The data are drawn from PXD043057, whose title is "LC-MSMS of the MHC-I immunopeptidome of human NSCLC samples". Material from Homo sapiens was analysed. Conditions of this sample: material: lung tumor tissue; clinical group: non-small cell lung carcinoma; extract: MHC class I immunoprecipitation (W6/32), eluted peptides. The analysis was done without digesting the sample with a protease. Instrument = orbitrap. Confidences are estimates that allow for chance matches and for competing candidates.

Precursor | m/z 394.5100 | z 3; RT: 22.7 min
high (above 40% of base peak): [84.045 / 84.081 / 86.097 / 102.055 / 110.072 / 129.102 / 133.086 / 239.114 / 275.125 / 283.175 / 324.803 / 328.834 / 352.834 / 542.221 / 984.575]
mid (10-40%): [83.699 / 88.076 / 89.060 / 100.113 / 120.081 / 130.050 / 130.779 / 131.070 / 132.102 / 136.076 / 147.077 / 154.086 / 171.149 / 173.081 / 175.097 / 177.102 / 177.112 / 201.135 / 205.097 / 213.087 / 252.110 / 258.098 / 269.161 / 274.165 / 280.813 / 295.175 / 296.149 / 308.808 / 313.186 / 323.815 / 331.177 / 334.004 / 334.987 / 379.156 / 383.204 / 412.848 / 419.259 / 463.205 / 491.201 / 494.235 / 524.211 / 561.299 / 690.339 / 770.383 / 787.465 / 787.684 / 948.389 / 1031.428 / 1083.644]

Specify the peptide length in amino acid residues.
It has 10 residues.

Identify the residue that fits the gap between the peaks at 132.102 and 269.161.
Difference 137.059, in line with histidine (H) (residue mass 137.059).

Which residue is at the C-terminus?
The residue is leucine or isoleucine (L/I).

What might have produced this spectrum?
#1 THTSDEQNHL [99%]

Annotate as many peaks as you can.
- 84.05: immonium E-H2O
- 86.10: immonium L/I
- 102.06: immonium E
- 110.07: immonium H
- 132.10: y1
- 205.10: b4-H2O²⁺
- 239.11: b2
- 269.16: y2
- 383.20: y3
- 463.21: y8-H2O²⁺
- 494.24: y4-NH3
- 524.21: b5-H2O
- 542.22: b5
Looks chimeric with: HHSEEGRDTL, charge 3, m/z 394.18; its peaks: b2 275.13, b4 491.20, y5 561.30, y6 690.34, b8 948.39